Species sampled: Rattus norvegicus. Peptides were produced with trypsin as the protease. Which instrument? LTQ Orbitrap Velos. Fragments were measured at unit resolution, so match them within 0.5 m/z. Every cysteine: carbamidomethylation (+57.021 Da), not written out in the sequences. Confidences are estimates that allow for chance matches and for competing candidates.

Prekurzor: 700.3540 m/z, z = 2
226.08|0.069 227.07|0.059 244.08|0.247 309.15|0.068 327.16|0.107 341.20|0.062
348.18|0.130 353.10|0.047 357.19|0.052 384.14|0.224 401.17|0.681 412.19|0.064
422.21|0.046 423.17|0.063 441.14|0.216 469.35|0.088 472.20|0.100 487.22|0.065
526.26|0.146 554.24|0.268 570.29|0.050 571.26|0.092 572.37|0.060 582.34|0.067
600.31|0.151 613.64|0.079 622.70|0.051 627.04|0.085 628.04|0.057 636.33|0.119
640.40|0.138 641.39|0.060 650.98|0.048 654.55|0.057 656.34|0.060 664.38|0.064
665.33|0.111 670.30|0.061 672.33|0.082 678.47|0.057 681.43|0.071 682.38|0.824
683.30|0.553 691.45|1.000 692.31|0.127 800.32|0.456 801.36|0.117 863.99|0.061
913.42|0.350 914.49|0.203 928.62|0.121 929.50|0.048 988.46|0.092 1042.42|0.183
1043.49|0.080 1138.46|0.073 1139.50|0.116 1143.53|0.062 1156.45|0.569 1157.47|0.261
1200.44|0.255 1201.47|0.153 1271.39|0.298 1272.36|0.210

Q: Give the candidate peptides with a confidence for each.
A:
  KAGTEICNGGPAPK (prob. 0.99)

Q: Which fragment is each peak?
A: y2-H2O at 226.08, y2 at 244.08, b4-NH3 at 341.20, y8^2 at 401.17, y4 at 412.19, y5 at 469.35, b5 at 487.22, y6 at 526.26, b6-H2O at 582.34, b6 at 600.31, y13^2 at 636.33, y7 at 640.40, y7 13C at 641.39, precursor-H2O^2 at 691.45, y8 at 800.32, y8 13C at 801.36, y9 at 913.42, y9 13C at 914.49, b10 at 988.46, y10 at 1042.42, y10 13C at 1043.49, b12-H2O at 1138.46, b12-NH3 at 1139.50, y11 at 1143.53, b12 at 1156.45, b12 13C at 1157.47, y12 at 1200.44, y12 13C at 1201.47

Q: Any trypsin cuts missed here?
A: Yes, 1: after K1.